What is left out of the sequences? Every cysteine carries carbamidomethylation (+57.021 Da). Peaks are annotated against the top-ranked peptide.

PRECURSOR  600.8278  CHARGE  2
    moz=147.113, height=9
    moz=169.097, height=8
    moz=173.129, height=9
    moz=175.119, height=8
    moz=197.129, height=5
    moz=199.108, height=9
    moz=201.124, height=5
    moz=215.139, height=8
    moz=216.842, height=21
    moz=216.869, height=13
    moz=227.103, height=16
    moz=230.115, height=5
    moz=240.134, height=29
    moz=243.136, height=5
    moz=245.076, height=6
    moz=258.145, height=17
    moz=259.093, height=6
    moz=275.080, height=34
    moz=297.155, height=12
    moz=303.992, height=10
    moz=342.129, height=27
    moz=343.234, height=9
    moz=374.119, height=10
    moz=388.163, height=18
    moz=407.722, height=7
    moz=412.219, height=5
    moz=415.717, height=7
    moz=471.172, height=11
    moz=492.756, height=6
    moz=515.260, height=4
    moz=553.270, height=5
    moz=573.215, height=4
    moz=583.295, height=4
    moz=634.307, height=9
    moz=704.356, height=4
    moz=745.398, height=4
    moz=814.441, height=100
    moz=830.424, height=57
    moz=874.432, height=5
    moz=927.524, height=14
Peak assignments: 147.11 (y1); 169.10 (b2-H2O); 240.13 (b3-H2O); 258.15 (b3); 415.72 (y8++); 634.31 (y6); 830.42 (y8)
Candidate: VSALPVVDESGK
How sure: 90%
Close rivals: n/a
Modifications: none
Molecular formula: C52H89N13O19
Calculated mass: 1199.6398 Da
Precursor mass error: +1.1 ppm
Explained intensity: 25%
Bond coverage: 4 of 11
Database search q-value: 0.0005
Protein's organism: Bos taurus
Observed mass: 1199.641 Da

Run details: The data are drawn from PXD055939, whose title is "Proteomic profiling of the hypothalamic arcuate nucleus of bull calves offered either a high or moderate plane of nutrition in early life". Material from Bos taurus was analysed. The sample: material: hypothalamic arcuate nucleus. The digesting enzyme was trypsin. Instrument: Q Exactive HF (fragmentation by HCD).